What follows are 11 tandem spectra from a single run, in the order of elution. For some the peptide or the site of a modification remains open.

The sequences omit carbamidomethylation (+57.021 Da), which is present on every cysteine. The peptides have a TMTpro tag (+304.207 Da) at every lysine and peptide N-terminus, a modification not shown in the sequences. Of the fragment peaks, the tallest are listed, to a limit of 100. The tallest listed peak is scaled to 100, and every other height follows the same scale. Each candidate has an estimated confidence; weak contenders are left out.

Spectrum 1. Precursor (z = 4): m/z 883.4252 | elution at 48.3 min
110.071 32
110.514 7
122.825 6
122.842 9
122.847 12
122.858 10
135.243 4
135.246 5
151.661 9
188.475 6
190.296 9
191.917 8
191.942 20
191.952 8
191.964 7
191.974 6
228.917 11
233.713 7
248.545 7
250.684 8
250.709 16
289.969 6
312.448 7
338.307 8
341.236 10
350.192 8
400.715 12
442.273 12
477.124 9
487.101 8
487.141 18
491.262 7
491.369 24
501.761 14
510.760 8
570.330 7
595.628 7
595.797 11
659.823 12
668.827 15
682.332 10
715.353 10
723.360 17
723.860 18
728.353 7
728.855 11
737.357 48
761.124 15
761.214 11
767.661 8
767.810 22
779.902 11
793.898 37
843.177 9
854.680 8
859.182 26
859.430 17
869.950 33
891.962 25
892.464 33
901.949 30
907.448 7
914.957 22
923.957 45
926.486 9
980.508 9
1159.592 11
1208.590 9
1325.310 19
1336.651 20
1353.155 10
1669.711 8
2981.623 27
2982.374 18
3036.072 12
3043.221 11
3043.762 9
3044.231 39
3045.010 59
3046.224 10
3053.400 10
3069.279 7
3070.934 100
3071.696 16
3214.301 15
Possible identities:
#1 HQETYGSTQHLPYS(ph)EVVTSAPGTM(ox)TRPR, 50%
#2 HQETYGSTQHLPYSEVVTS(ph)APGTM(ox)TRPR, 20%
#3 HQETYGSTQHLPY(ph)SEVVTSAPGTM(ox)TRPR, 10%
#4 HQETYGSTQHLPYSEVVT(ph)SAPGTM(ox)TRPR, 5%
#5 other, 15%
Ions assigned, taking the likeliest candidate: 110.071 [imm H], 350.192 [b3++], 400.715 [b4++], 442.273 [b1], 501.761 [y9++], 510.760 [b6++], 570.330 [b2], 595.797 [y11++], 659.823 [b9-H2O++], 668.827 [b9++], 728.353 [b10-H2O++], 728.855 [b10-H2O++ isotope], 737.357 [b10++], 793.898 [b11++], 914.957 [b13-H2O++], 923.957 [b13++], 980.508 [y18-H3PO4++], 1208.590 [b8], 1336.651 [b9]

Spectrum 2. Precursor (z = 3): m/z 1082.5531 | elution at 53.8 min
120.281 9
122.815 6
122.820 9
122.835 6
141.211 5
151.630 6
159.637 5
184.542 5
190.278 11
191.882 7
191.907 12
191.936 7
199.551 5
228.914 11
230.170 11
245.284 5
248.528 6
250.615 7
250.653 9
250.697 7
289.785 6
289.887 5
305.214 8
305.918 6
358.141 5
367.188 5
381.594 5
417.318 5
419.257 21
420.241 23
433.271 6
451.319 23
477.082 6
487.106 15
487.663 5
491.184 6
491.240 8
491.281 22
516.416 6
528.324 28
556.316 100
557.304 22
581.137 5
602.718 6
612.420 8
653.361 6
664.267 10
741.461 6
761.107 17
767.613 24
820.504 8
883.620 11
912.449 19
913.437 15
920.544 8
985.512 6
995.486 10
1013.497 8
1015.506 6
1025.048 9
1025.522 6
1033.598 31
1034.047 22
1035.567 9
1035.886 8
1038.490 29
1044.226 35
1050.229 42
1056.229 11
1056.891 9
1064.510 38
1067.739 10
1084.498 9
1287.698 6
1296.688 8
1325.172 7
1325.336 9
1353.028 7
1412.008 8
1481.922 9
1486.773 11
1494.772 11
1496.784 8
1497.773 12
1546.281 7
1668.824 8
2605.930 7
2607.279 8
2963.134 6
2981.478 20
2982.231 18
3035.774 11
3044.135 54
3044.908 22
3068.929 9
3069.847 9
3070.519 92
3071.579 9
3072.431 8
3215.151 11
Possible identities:
#1 NHPGSDTS(ph)PEAEASSGGGGVALKK, 98%
Ions assigned: 305.214 [tag ion], 419.257 [b1], 451.319 [y1], 528.324 [a2], 556.316 [b2], 612.420 [y6++], 653.361 [b3], 741.461 [y10++], 820.504 [y12++], 883.620 [y2], 912.449 [b6], 920.544 [y14++], 995.486 [b7-H2O], 1013.497 [b7], 1033.598 [y16++], 1067.739 [y4], 1296.688 [y22-H3PO4++], 1481.922 [y10]

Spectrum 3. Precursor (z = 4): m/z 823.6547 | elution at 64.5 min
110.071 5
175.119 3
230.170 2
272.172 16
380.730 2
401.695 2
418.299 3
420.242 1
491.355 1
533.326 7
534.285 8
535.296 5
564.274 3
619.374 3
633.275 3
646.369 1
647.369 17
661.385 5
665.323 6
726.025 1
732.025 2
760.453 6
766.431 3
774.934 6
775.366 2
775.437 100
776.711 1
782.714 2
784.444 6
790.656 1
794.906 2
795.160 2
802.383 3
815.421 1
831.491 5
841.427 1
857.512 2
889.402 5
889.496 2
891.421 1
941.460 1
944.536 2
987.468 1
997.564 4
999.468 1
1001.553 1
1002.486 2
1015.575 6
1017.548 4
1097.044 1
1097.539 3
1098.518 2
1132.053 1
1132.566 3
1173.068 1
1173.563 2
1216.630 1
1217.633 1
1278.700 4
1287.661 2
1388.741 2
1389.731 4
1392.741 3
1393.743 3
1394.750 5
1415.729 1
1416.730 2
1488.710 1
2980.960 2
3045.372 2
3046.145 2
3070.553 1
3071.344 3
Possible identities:
#1 DNIIATS(ph)PVDSNHQQATLLSHTSSSQR, 90%
#2 DNIIAT(ph)SPVDSNHQQATLLSHTSSSQR, 10%
Ions assigned, taking the likeliest candidate: 110.071 [imm H], 175.119 [y1], 401.695 [y7++], 420.242 [b1], 534.285 [b2], 564.274 [y5], 619.374 [a3], 647.369 [b3], 665.323 [y6], 760.453 [b4], 802.383 [y7], 831.491 [b5], 941.460 [y17++], 1001.553 [b7-H3PO4], 1097.044 [y20++], 1216.630 [y11], 1217.633 [y11 isotope], 1287.661 [y12], 1415.729 [y13], 1416.730 [y13 isotope]

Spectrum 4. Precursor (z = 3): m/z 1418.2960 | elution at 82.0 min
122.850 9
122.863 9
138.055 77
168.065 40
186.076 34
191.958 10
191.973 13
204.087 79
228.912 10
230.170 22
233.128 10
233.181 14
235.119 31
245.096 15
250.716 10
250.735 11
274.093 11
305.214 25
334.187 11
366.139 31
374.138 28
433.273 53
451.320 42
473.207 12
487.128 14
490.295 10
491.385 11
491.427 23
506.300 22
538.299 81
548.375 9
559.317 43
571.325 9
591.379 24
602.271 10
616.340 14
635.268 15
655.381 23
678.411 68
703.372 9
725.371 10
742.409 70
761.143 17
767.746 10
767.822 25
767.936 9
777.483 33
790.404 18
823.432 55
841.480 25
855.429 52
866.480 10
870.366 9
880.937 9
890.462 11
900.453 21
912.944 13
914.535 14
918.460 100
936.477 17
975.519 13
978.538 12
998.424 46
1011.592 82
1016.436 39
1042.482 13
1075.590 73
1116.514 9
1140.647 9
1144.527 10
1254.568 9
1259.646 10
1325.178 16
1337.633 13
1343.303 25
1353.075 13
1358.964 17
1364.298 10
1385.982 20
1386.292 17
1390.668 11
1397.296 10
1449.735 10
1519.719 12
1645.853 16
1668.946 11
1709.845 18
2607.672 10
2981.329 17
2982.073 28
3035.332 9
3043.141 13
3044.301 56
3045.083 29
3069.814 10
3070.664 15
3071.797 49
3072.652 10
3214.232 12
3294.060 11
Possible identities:
#1 QGS(ph)GSSQPM(ox)EVQEGYGFGSDDPYSSAEPHVSGM(ox)K, 95%
Ions assigned: 305.214 [tag ion], 334.187 [internal-PHV], 374.138 [internal-PM(ox)E], 433.273 [b1], 451.320 [y1], 473.207 [internal-PM(ox)EV], 490.295 [b2], 506.300 [y7-CH4SO++], 538.299 [y7++], 559.317 [b3-H3PO4], 591.379 [y3-CH4SO], 616.340 [b4-H3PO4], 635.268 [internal-PYSSAE], 655.381 [y3], 678.411 [y4-CH4SO], 703.372 [b5-H3PO4], 725.371 [y11++], 742.409 [y4], 777.483 [y5-CH4SO], 790.404 [b6-H3PO4], 823.432 [y13-CH4SO++], 841.480 [y5], 855.429 [y13++], 870.366 [b6-H2O], 880.937 [y14-CH4SO++], 912.944 [y14++], 914.535 [y6-CH4SO], 918.460 [b7-H3PO4], 978.538 [y6], 998.424 [b7-H2O], 1011.592 [y7-CH4SO], 1016.436 [b7], 1042.482 [y17++], 1075.590 [y7], 1144.527 [y19++], 1254.568 [y21++], 1390.668 [b11-H3PO4], 1449.735 [y11], 1645.853 [y13-CH4SO], 1709.845 [y13]

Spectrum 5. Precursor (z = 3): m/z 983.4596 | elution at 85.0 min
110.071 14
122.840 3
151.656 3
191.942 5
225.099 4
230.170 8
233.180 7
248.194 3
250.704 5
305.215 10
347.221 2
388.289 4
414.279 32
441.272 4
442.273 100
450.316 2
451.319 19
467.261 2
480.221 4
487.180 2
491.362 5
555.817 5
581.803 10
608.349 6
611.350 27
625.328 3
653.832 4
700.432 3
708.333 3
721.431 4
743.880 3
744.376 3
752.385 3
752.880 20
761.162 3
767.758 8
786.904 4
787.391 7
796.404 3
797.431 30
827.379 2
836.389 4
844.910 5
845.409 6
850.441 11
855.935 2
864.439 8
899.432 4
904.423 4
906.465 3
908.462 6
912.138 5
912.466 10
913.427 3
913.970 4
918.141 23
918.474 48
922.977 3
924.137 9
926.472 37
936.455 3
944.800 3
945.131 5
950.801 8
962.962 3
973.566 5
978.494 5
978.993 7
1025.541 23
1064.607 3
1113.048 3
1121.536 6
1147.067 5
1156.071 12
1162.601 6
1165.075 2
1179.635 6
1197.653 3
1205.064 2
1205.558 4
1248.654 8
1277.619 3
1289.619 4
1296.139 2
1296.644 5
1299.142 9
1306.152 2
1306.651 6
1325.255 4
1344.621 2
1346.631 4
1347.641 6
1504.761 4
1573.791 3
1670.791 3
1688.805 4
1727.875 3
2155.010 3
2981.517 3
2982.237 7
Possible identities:
#1 HPS(ph)IETLDS(ph)PTGSHVEWCK, 85%
#2 HPSIET(ph)LDS(ph)PTGSHVEWCK, 15%
Ions assigned, taking the likeliest candidate: 110.071 [imm H], 225.099 [internal-SH], 305.215 [tag ion], 414.279 [a1], 442.273 [b1], 451.319 [y1], 480.221 [internal-PTGSH], 581.803 [b7++], 608.349 [b3-H3PO4], 611.350 [y2], 625.328 [y7++], 653.832 [y8++], 721.431 [b4-H3PO4], 743.880 [y10-H2O++], 744.376 [y10-NH3++], 752.880 [y10++], 787.391 [y11-H3PO4++], 797.431 [y3], 827.379 [y11-H2O++], 836.389 [y11++], 908.462 [y4-H2O], 913.427 [b14-H3PO4++], 926.472 [y4], 950.801 [p-H3PO4+++], 962.962 [b15-H3PO4++], 1025.541 [y5], 1064.607 [b7-H3PO4], 1162.601 [b7], 1179.635 [b8-H3PO4], 1205.064 [y18-H3PO4++], 1205.558 [y18-H3PO4++ isotope], 1277.619 [b8], 1289.619 [y8-NH3], 1306.651 [y8], 1346.631 [b9-H3PO4], 1347.641 [b9-H3PO4 isotope], 1504.761 [y10], 1573.791 [y11-H3PO4], 1688.805 [b13-H3PO4]

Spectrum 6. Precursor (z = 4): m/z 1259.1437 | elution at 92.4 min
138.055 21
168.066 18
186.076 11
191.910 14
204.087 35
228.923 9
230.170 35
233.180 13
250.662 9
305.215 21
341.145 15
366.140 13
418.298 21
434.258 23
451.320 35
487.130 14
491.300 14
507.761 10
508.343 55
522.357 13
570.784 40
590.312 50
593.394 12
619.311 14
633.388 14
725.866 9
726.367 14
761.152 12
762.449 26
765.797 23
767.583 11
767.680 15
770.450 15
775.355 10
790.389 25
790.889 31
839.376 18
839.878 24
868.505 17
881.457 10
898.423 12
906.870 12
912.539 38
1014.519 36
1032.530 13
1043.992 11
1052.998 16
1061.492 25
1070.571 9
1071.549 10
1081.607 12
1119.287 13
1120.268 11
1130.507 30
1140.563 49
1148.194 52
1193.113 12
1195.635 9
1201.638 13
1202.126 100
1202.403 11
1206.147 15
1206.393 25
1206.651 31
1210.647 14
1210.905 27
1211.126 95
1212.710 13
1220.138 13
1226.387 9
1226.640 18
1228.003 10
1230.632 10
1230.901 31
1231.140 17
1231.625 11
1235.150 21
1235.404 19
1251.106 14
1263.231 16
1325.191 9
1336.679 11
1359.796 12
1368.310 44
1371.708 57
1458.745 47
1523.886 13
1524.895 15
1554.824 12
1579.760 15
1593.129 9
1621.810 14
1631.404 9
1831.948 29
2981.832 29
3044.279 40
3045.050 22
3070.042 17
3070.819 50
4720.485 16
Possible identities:
#1 ITNHEDGS(ph)PVNEPNETT(ph)PLTEPEKLPLKEENGK, 45%
#2 ITNHEDGS(ph)PVNEPNETTPLT(ph)EPEKLPLKEENGK, 30%
#3 ITNHEDGS(ph)PVNEPNET(ph)TPLTEPEKLPLKEENGK, 15%
Ions assigned, taking the likeliest candidate: 305.215 [tag ion], 418.298 [b1], 451.320 [y1], 507.761 [b6++], 508.343 [y2], 570.784 [b8-H3PO4++], 619.311 [b9-H3PO4++], 633.388 [b3], 725.866 [b11-H3PO4++], 726.367 [b11-H3PO4++ isotope], 770.450 [b4], 790.389 [b12-H3PO4++], 790.889 [b12-H3PO4++ isotope], 839.376 [b12++], 839.878 [b12++ isotope], 1014.519 [b6], 1071.549 [b7], 1140.563 [b8-H3PO4], 1336.679 [b10-H3PO4], 1579.760 [b12-H3PO4]

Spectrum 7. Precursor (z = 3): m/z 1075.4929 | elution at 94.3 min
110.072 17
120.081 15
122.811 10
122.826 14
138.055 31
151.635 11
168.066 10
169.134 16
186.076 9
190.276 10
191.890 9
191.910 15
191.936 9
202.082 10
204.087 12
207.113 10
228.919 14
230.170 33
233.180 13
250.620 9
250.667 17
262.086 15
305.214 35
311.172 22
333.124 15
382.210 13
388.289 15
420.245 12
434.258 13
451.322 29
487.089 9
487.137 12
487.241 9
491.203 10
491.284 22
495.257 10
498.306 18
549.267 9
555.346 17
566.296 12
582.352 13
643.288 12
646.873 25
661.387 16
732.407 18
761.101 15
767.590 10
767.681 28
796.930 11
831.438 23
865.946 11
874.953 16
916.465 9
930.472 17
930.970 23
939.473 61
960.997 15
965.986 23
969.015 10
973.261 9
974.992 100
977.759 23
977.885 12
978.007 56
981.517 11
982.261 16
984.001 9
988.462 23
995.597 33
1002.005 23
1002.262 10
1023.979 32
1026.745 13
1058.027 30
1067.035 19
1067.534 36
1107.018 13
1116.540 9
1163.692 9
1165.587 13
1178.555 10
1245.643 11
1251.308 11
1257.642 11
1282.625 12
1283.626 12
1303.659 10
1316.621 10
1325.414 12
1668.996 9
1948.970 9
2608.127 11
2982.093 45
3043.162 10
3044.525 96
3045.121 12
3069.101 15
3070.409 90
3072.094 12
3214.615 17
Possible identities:
#1 EKEPAEGNES(ph)SEAPSPVNAM(ox)NSFV, 85%
#2 EKEPAEGNESS(ph)EAPSPVNAM(ox)NSFV, 5%
Ions assigned, taking the likeliest candidate: 120.081 [imm F], 305.214 [tag ion], 311.172 [internal-PVN], 333.124 [internal-NAM(ox)], 382.210 [internal-PVNA], 434.258 [b1], 495.257 [internal-PSPVN], 498.306 [b3++], 549.267 [y5-CH4SO], 566.296 [internal-PSPVNA], 582.352 [b5++], 643.288 [internal-PVNAM(ox)N], 646.873 [b6++], 732.407 [b8++], 796.930 [b9++], 831.438 [b10-H3PO4++], 874.953 [b11-H3PO4++], 930.472 [y9-CH4SO], 939.473 [b12-H3PO4++], 974.992 [b13-H3PO4++], 988.462 [b12++], 995.597 [b3], 1023.979 [b13++], 1067.035 [b15-H3PO4++], 1067.534 [b15-H3PO4++ isotope], 1107.018 [b15-H2O++], 1163.692 [b5], 1178.555 [y11], 1257.642 [b19-H3PO4++], 1948.970 [b13-H3PO4]

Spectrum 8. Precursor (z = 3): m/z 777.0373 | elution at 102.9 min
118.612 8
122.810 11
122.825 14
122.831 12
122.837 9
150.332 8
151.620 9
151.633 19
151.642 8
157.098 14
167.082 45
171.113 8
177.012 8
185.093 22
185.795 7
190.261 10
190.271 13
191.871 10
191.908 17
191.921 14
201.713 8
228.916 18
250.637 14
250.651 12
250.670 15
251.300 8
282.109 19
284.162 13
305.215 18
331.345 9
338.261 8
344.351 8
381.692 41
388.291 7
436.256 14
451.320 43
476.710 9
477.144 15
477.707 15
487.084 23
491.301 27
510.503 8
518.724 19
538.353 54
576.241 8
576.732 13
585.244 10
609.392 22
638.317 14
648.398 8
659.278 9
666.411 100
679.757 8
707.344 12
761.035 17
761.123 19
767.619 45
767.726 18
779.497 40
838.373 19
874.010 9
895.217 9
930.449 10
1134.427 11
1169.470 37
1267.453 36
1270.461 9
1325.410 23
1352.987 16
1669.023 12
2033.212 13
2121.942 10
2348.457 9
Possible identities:
#1 MSDS(ph)MDTDPSVLGASK, 85%
#2 MSDSMDT(ph)DPSVLGASK, 10%
Ions assigned, taking the likeliest candidate: 284.162 [internal-PSV], 305.215 [tag ion], 436.256 [b1], 451.320 [y1], 538.353 [y2], 609.392 [y3], 638.317 [b3], 648.398 [y4-H2O], 666.411 [y4], 779.497 [y5], 838.373 [b5-H3PO4], 1134.427 [b7-H2O], 1169.470 [b8-H3PO4], 1267.453 [b8]

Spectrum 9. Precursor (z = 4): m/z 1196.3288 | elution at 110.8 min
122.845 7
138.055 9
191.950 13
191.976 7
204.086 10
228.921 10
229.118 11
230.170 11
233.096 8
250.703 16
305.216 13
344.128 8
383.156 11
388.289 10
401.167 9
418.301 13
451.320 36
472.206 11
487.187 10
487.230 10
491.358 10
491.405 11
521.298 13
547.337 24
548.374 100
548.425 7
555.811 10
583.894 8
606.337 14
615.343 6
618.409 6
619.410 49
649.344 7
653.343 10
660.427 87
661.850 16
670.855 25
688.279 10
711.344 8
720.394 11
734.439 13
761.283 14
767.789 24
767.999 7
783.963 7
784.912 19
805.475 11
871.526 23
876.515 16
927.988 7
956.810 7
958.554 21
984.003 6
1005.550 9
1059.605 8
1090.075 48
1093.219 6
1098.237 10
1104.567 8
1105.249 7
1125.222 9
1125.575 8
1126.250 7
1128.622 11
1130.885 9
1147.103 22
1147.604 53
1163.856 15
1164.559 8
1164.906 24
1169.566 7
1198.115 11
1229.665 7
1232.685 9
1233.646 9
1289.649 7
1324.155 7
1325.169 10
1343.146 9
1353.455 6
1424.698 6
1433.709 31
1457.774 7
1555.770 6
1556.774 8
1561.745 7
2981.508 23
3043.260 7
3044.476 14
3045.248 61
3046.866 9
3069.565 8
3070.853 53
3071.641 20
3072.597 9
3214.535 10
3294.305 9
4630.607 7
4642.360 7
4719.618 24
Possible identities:
#1 IELPNSTS(ph)TEVEMTPSSEASEPVQNGNLSHNIEAADAPK, 55%
#2 IELPNST(ph)STEVEMTPSSEASEPVQNGNLSHNIEAADAPK, 25%
#3 IELPNSTST(ph)EVEMTPSSEASEPVQNGNLSHNIEAADAPK, 15%
Ions assigned, taking the likeliest candidate: 305.216 [tag ion], 401.167 [internal-PSSE], 418.301 [b1], 451.320 [y1], 472.206 [internal-PSSEA], 547.337 [b2], 548.374 [y2], 619.410 [y3], 660.427 [b3], 734.439 [y4], 805.475 [y5], 871.526 [b5], 876.515 [y6], 927.988 [y15++], 958.554 [b6], 1005.550 [y7], 1059.605 [b7], 1090.075 [y18++], 1128.622 [b8-H3PO4], 1198.115 [y20++], 1229.665 [b9-H3PO4], 1232.685 [y9], 1233.646 [y21++], 1289.649 [y22-NH3++], 1424.698 [y25-H2O++], 1433.709 [y25++], 1457.774 [b11-H3PO4], 1555.770 [b11], 1556.774 [b11 isotope]

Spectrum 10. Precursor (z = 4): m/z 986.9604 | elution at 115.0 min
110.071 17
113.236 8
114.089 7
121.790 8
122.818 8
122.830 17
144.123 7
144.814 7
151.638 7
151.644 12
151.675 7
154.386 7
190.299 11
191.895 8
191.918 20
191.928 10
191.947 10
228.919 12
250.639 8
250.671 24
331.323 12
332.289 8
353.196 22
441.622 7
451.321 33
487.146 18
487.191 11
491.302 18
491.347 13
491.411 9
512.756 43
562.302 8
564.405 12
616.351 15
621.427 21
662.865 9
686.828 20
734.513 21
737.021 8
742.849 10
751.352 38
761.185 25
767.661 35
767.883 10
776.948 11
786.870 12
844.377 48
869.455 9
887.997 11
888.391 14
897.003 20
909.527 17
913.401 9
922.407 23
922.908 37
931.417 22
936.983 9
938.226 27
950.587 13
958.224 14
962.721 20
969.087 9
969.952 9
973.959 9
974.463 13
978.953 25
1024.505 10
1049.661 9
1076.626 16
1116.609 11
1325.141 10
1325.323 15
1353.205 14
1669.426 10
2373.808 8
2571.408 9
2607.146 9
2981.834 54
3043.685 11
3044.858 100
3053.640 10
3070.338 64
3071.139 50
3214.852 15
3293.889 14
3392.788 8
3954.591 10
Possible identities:
#1 REDGFDFSNEADSS(ph)IPGS(ph)PIQHGSTDLGIK, 45%
#2 REDGFDFSNEADSS(ph)IPGSPIQHGS(ph)TDLGIK, 20%
#3 REDGFDFSNEADS(ph)SIPGS(ph)PIQHGSTDLGIK, 15%
#4 REDGFDFSNEADS(ph)SIPGSPIQHGS(ph)TDLGIK, 5%
#5 other, 15%
Ions assigned, taking the likeliest candidate: 110.071 [imm H], 353.196 [b3++], 451.321 [y1], 512.756 [b6++], 564.405 [y2], 616.351 [y9++], 621.427 [y3], 686.828 [b9++], 734.513 [y4], 751.352 [b10++], 786.870 [b11++], 844.377 [b12++], 897.003 [y15-H3PO4++], 922.407 [b14-H3PO4++], 922.908 [b14-H3PO4++ isotope], 936.983 [y15-H2O++], 950.587 [y6], 978.953 [b15-H3PO4++], 1024.505 [b6], 1076.626 [y8-H2O]

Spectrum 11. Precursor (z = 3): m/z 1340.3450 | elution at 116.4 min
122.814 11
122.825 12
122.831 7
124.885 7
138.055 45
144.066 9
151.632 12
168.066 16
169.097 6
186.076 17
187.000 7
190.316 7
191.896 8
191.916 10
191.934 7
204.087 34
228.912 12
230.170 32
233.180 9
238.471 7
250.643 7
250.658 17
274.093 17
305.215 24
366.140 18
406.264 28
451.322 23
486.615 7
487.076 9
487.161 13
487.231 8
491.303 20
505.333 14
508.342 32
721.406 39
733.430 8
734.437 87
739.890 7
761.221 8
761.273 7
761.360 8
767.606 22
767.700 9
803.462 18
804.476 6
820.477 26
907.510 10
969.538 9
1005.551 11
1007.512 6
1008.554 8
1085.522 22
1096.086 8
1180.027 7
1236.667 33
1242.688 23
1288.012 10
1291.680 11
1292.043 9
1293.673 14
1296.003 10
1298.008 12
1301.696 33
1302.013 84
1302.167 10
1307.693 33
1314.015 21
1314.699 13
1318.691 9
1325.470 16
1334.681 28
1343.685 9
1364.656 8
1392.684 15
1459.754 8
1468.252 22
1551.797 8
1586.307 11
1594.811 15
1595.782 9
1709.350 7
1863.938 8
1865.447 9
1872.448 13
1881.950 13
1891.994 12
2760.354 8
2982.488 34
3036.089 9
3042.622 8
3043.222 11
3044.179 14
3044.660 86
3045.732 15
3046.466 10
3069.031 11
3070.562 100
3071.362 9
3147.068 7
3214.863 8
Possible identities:
#1 TVTDVSTIDGNAAELVSGRPLSDTTEPSS(ph)PEGK, 85%
#2 other, 15%
Ions assigned: 305.215 [tag ion], 406.264 [b1], 451.322 [y1], 505.333 [b2], 508.342 [y2], 721.406 [b4], 734.437 [y4], 803.462 [y5-H3PO4], 820.477 [b5], 907.510 [b6], 1008.554 [b7], 1085.522 [y7], 1096.086 [b19++], 1236.667 [b9], 1302.167 [b23++], 1307.693 [p-H3PO4+++], 1318.691 [y10-H3PO4], 1343.685 [b24-H2O++]

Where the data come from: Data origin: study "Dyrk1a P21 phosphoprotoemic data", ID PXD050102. The sample derives from Mus musculus. Conditions of this sample: material: whole brain; time: postnatal day 21; extract: phosphopeptide immunoaffinity enrichment. The sample was digested using trypsin. Setup: Orbitrap Fusion, HCD.